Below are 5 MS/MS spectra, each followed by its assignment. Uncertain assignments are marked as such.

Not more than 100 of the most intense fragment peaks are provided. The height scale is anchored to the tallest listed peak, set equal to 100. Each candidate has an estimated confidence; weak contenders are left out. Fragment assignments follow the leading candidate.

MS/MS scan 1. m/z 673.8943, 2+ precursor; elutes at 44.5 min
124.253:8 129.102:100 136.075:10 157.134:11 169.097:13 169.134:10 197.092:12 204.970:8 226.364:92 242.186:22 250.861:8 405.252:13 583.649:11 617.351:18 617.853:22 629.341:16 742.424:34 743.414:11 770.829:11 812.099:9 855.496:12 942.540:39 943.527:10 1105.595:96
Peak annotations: Y immonium = 136.075 | b2 = 242.186 | b3 = 405.252 | y10++ = 617.351 | y10++ isotope = 617.853 | y5 = 629.341 | y6 = 742.424 | y7 = 855.496 | y8 = 942.540 | y9 = 1105.595
Possible sequences:
1. LKYSILQQTPR (near certain)

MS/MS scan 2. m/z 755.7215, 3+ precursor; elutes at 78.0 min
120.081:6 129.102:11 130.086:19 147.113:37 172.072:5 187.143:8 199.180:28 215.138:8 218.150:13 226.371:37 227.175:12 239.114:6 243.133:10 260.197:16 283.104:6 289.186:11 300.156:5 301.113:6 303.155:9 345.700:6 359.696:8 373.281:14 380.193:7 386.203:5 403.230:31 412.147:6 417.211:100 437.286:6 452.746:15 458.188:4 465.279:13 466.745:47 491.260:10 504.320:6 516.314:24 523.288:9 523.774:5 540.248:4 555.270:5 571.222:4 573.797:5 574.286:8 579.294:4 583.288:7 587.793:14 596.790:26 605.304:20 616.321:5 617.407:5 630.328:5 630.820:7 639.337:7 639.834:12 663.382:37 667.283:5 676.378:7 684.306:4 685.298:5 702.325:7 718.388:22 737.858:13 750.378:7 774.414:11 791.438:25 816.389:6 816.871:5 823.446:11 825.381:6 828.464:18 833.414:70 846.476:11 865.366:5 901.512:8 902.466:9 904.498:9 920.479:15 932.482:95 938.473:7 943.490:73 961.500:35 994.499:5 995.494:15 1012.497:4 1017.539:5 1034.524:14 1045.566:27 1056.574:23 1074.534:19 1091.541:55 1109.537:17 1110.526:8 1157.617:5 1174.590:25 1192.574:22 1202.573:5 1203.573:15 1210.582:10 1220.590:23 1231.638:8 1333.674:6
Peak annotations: F immonium = 120.081 | y1-H2O = 129.102 | y1-NH3 = 130.086 | y1 = 147.113 | internal GEI = 300.156 | b5++ = 380.193 | y7++ = 466.745 | y8++ = 523.288 | y9-NH3++ = 579.294 | y9++ = 587.793 | y10++ = 616.321 | y7 = 932.482 | b15++ = 994.499 | b7 = 1034.524 | y8 = 1045.566 | b8-NH3 = 1074.534 | b8 = 1091.541 | y9 = 1174.590 | b9-H2O = 1202.573 | b9-NH3 = 1203.573 | b9 = 1220.590 | y10 = 1231.638 | b10 = 1333.674
Possible sequences:
1. WRWMVFKGEIPKDQWMK (very likely)

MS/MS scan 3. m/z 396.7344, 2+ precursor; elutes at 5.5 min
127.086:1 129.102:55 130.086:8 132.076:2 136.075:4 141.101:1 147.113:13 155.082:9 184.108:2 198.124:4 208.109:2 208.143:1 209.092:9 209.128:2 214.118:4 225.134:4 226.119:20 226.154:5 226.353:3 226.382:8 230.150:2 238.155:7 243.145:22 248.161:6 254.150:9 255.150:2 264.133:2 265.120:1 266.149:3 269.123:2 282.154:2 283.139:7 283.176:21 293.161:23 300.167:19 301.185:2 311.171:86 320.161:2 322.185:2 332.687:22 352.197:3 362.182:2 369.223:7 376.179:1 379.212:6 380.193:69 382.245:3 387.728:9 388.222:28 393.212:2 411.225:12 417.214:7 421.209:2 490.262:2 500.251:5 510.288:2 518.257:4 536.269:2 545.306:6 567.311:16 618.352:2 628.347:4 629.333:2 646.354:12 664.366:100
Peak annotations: internal PG-CO = 127.086 | y1-H2O = 129.102 | y1-NH3 = 130.086 | Y immonium = 136.075 | y1 = 147.113 | internal PG = 155.082 | b2-H2O = 208.143 | b2-NH3 = 209.128 | b2 = 226.154 | y2-H2O = 230.150 | y2 = 248.161 | internal PGV = 254.150 | internal YT = 265.120 | b3-NH3 = 266.149 | b3 = 283.176 | internal GVY = 320.161 | y6++ = 332.687 | b4 = 382.245 | precursor-H2O++ = 387.728 | precursor-NH3++ = 388.222 | y3-H2O = 393.212 | y3 = 411.225 | internal PGVY = 417.214 | internal GVYT = 421.209 | y4 = 510.288 | internal PGVYT = 518.257 | b5 = 545.306 | y5 = 567.311 | b6-H2O = 628.347 | b6-NH3 = 629.333 | b6 = 646.354 | y6 = 664.366
Possible sequences:
1. KPGVYTK (near certain)

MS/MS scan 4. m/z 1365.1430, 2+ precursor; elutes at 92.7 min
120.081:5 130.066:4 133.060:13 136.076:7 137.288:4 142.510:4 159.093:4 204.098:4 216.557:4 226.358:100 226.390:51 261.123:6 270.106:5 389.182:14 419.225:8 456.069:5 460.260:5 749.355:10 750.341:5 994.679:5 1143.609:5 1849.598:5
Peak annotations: no assignments
Possible sequences: no confident match

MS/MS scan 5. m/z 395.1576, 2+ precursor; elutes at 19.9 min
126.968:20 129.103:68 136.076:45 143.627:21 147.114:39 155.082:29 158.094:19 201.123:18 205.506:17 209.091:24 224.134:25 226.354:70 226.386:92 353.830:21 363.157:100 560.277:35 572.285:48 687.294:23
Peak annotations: no assignments
Possible sequences: not identified

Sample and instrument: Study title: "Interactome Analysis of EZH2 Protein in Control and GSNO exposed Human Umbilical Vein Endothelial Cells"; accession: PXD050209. The origin of the sample is Homo sapiens. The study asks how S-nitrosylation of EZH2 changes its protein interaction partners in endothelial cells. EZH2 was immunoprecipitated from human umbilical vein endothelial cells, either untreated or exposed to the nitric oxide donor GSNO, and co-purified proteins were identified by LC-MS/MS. Recorded for this sample: strain: HUVEC; material: endothelial cell lysate; extract: EZH2 immunoprecipitate. Enzyme used for proteolysis: trypsin. Fragmentation by HCD; spectra measured on Orbitrap Exploris 240.